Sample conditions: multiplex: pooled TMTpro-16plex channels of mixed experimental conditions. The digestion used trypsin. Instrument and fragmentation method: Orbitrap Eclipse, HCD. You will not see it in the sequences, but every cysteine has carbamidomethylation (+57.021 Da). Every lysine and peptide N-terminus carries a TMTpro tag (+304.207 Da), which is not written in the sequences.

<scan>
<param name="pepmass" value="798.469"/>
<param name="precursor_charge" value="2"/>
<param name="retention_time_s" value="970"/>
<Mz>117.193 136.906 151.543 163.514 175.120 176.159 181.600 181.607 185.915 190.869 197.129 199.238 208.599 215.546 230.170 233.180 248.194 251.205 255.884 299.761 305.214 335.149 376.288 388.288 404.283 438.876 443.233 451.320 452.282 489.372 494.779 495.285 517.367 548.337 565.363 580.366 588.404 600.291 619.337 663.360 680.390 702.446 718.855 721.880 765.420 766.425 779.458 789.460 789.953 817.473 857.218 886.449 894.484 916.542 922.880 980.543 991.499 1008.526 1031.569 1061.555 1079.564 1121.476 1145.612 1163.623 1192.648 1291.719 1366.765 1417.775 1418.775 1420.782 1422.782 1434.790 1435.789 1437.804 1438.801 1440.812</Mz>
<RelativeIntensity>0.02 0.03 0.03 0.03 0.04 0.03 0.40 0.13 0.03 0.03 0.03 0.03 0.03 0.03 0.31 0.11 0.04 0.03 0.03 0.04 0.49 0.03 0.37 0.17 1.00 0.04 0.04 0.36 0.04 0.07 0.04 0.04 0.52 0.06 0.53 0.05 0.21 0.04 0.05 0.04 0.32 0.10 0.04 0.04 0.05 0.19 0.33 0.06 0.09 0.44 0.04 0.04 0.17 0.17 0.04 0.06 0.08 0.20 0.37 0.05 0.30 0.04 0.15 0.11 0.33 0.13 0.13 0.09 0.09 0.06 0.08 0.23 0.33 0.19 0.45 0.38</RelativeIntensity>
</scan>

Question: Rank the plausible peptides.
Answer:
1. VIANDVDNK (confidence 0.99)

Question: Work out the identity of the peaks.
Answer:
  305.214 cleaved tag
  376.288 a1
  404.283 b1
  451.320 y1
  489.372 a2
  517.367 b2
  548.337 y2-NH3
  565.363 y2
  588.404 b3
  663.360 y3-NH3
  680.390 y3
  702.446 b4
  779.458 y4
  789.460 prec-H2O²⁺
  789.953 prec-NH3²⁺
  817.473 b5
  894.484 y5
  916.542 b6
  991.499 y6-NH3
  1008.526 y6
  1031.569 b7
  1061.555 y7-H2O
  1079.564 y7
  1145.612 b8
  1192.648 y8

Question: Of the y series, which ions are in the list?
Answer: y1, y2, y3, y4, y5, y6, y7 and y8.

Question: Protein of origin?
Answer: RNA cytosine C(5)-methyltransferase NSUN2 (Nsun2, Q1HFZ0), residues 211 to 219.